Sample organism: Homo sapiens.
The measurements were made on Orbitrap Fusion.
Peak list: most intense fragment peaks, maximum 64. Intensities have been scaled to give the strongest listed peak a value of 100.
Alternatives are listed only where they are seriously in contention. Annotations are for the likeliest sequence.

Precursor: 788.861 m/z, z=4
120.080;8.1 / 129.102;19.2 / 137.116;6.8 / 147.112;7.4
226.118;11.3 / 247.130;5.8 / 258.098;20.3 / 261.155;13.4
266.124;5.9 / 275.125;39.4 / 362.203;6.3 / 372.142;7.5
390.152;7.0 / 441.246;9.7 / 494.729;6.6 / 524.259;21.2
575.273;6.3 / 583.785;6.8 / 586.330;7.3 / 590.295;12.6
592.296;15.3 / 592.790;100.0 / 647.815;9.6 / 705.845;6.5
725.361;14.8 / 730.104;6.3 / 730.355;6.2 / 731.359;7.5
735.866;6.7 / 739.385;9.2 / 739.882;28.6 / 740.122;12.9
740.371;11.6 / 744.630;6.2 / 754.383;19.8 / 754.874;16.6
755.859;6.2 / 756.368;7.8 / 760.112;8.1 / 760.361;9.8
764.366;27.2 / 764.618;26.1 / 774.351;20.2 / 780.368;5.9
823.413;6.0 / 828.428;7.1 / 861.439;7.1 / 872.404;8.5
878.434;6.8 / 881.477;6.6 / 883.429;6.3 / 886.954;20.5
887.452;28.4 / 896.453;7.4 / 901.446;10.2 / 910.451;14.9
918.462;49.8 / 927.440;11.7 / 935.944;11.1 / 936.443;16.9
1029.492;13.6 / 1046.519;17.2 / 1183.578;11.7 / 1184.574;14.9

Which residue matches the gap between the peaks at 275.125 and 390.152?
The gap comes to 115.027. The residue that fits is aspartate (D), residue mass 115.027.

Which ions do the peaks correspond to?
ion	m/z
y1	147.112
y2	261.155
y3	362.203
y5	590.295
y8	861.439
y9	918.462
y10	1046.519
y11	1183.578
y11 2+	592.296
y14 2+	754.383
y17 2+	935.944
b2	275.125
b3	390.152
b8 2+	494.729
y1-H2O	129.102
y9-NH3	901.446
y10-NH3	1029.492
y11-NH3 2+	583.785
y12-NH3 2+	647.815
y17-H3PO4 2+	886.954
y17-NH3 2+	927.440
b3-H2O	372.142
b10-H3PO4	1184.574
b10-H3PO4 2+	592.790
b15-H3PO4 2+	872.404
b16-H3PO4 2+	936.443
a2	247.130
precursor-H3PO4 4+	764.366
int QH	266.124
immonium F	120.080
y14 2+ 13C	754.874
precursor-H3PO4 4+ 13C	764.618
y17-H3PO4 2+ 13C	887.452

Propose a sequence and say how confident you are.
HHDTHFGRLT(+79.97)PVS(+79.97)PVQHQGATVNNTNK
Est. probability: 0.90
Close rivals: HHDT(+79.97)HFGRLTPVS(+79.97)PVQHQGATVNNTNK - 0.05
The doubt is over which residue is modified.